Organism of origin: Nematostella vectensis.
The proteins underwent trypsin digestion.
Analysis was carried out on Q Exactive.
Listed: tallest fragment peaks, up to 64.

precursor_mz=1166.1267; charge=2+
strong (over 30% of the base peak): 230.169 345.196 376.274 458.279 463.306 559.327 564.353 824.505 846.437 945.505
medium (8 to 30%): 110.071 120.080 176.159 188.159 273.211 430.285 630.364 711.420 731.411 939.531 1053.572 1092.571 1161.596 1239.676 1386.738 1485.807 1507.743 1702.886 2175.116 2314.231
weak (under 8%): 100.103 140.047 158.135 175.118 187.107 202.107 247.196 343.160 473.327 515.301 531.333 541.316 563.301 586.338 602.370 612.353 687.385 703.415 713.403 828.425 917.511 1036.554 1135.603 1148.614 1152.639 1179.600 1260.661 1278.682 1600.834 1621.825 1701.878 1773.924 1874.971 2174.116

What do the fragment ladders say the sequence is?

Neutral mass 2330.239 Da (precursor m/z 1166.1267, 2+).

Reading from the C-terminal end, the y series starts at water plus a proton (19.018):
y1 376.274: +357.256 = K(+229.16)
y2 463.306: +87.032 = S
y3 564.353: +101.047 = T
y4 711.420: +147.067 = F
y5 824.505: +113.085 = L/I
y6 939.531: +115.026 = D
y7 1053.572: +114.041 = N
y8 1152.639: +99.067 = V
y9 1239.676: +87.037 = S
y10 1386.738: +147.062 = F
y11 1485.807: +99.069 = V
y12 1600.834: +115.027 = D
y13 1701.878: +101.044 = T
From the final y ion to the full peptide (MH+): 629.37 = a gap, not read here

b ladder (N-terminus first), start = proton (1.007):
b1 345.196: +344.189 = D with the terminal +229.16
b2 458.279: +113.083 = L/I
b3 559.327: +101.048 = T
b4 630.364: +71.037 = A
b5 731.411: +101.047 = T
b6 846.437: +115.026 = D
b7 945.505: +99.068 = V
b8 1092.571: +147.066 = F
b9 1179.600: +87.029 = S
b10 1278.682: +99.082 = V
b12 1507.743: +229.061 = possibly D + N (order not shown)

Spectrum assigned to [+229.1629]-DITATDVFSVNDLFTSK[+229.1629] (calc. 2330.241 Da). The steps do not tell L from I, so the letters chosen there are not shown by the ladders.

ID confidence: 99%
Fragment annotation:
376.274,y1
463.306,y2
564.353,y3
711.420,y4
824.505,y5
939.531,y6
1053.572,y7
1152.639,y8
1239.676,y9
1386.738,y10
1485.807,y11
1600.834,y12
1701.878,y13
345.196,b1
458.279,b2
559.327,b3
630.364,b4
731.411,b5
846.437,b6
945.505,b7
1092.571,b8
1179.600,b9
1278.682,b10
1507.743,b12
1036.554,y7-17
541.316,b3-18
612.353,b4-18
713.403,b5-18
828.425,b6-18
1161.596,b9-18
1260.661,b10-18
430.285,a2
531.333,a3
602.370,a4
703.415,a5
917.511,a7
187.107,SV internal
343.160,NDL internal
120.080,imm. F
230.169,cleaved tag